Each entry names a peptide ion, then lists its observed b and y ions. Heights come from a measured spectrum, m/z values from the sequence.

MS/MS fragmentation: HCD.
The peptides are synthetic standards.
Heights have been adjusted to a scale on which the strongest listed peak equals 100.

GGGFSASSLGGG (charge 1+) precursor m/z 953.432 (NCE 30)
190.082 [32] (y3)
303.166 [67] (y4)
319.140 [34] (b4)
406.172 [57] (b5)
477.209 [100] (b6)
548.267 [29] (y7)
564.241 [54] (b7)
651.273 [31] (b8)
764.357 [34] (b9)

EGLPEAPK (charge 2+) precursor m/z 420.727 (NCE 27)
147.113 [4] (y1)
187.071 [13] (b2)
244.166 [22] (y2)
271.153 [100] (y5++)
300.155 [2] (b3)
315.203 [17] (y3)
327.695 [3] (y6++)
444.245 [12] (y4)
541.298 [87] (y5)
654.382 [3] (y6)
711.404 [3] (y7)

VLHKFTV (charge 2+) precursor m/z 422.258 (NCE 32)
110.071 [69] (Imm-H)
118.086 [52] (y1)
213.160 [20] (b2)
219.134 [41] (y2)
316.182 [100] (y5++)
350.219 [34] (b3)
363.719 [13] (b6++)
372.724 [56] (y6++)
478.314 [7] (b4)
494.297 [58] (y4)
625.382 [13] (b5)
631.356 [97] (y5)
726.430 [9] (b6)
744.440 [22] (y6)

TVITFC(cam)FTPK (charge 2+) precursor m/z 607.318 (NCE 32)
147.113 [4] (y1)
201.123 [88] (b2)
244.166 [31] (y2)
314.207 [7] (b3)
345.213 [17] (y3)
400.194 [4] (y6++)
415.255 [3] (b4)
450.718 [2] (y7++)
492.282 [8] (y4)
507.260 [2] (y8++)
652.312 [21] (y5)
799.381 [45] (y6)
900.428 [86] (y7)
1013.512 [100] (y8)
1112.581 [2] (y9)

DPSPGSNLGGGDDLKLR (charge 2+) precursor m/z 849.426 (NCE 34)
175.119 [20] (y1)
213.087 [18] (b2)
288.203 [8] (y2)
300.119 [18] (b3)
397.172 [1] (b4)
416.298 [5] (y3)
522.296 [2] (y10++)
529.382 [21] (y4)
541.225 [1] (b6)
579.317 [2] (y11++)
622.833 [5] (y12++)
644.409 [14] (y5)
651.344 [5] (y13++)
655.268 [3] (b7)
699.870 [100] (y14++)
743.386 [14] (y15++)
768.352 [4] (b8)
791.913 [21] (y16++)
816.457 [7] (y7)
825.374 [1] (b9)
873.479 [16] (y8)
930.500 [67] (y9)
1043.584 [18] (y10)
1157.627 [10] (y11)
1244.659 [7] (y12)
1301.681 [11] (y13)
1398.734 [15] (y14)
1485.766 [3] (y15)

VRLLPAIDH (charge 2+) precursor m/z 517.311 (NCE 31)
156.077 [100] (y1)
256.177 [4] (b2)
271.104 [58] (y2)
290.202 [3] (b5++)
369.261 [3] (b3)
382.263 [1] (b7++)
384.188 [7] (y3)
439.777 [2] (b8++)
455.225 [3] (y4)
467.777 [2] (y8++)
482.345 [21] (b4)
552.278 [19] (y5)
650.435 [26] (b6)
665.362 [3] (y6)
763.519 [34] (b7)
778.446 [4] (y7)
878.546 [87] (b8)

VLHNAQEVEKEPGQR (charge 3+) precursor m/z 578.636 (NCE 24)
213.160 [12] (b2)
350.219 [24] (b3)
357.698 [9] (y6++)
396.704 [6] (b7++)
422.220 [3] (y7++)
457.252 [33] (y4)
464.262 [3] (b4)
471.754 [9] (y8++)
510.759 [3] (b9++)
586.294 [15] (y5)
600.304 [6] (y10++)
635.823 [15] (y11++)
639.328 [24] (b11++)
692.844 [70] (y12++)
714.389 [9] (y6)
761.374 [100] (y13++)
792.400 [9] (b7)
817.916 [3] (y14++)
843.432 [6] (y7)
891.468 [3] (b8)
1020.511 [9] (b9)

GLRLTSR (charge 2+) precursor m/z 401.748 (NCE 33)
171.113 [30] (b2)
175.119 [73] (y1)
262.151 [15] (y2)
271.176 [2] (b5++)
316.696 [10] (y5++)
327.214 [31] (b3)
363.199 [49] (y3)
373.238 [7] (y6++)
440.298 [9] (b4)
476.283 [100] (y4)
541.346 [23] (b5)
628.378 [24] (b6)
632.384 [1] (y5)

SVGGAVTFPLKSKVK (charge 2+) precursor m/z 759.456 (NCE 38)
147.113 [34] (y1)
187.108 [50] (b2)
244.129 [17] (b3)
246.181 [24] (y2)
301.151 [15] (b4)
372.188 [32] (b5)
374.276 [9] (y3)
400.274 [11] (y7++)
461.308 [41] (y4)
473.808 [4] (y8++)
524.332 [5] (y9++)
573.866 [4] (y10++)
589.403 [26] (y5)
666.406 [5] (y13++)
702.487 [8] (y6)
799.540 [100] (y7)
946.608 [35] (y8)
1047.656 [44] (y9)
1146.724 [17] (y10)
1217.762 [4] (y11)
1331.805 [26] (y13)

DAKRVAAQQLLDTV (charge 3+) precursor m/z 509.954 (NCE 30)
118.086 [52] (y1)
187.071 [3] (b2)
219.134 [45] (y2)
334.161 [3] (y3)
420.738 [12] (b8++)
471.267 [15] (b4)
484.767 [91] (b9++)
541.309 [91] (b10++)
570.336 [6] (b5)
597.851 [33] (b11++)
641.373 [15] (b6)
655.365 [100] (b12++)
705.889 [12] (b13++)
712.410 [6] (b7)
840.469 [12] (b8)
968.527 [12] (b9)
1081.611 [6] (b10)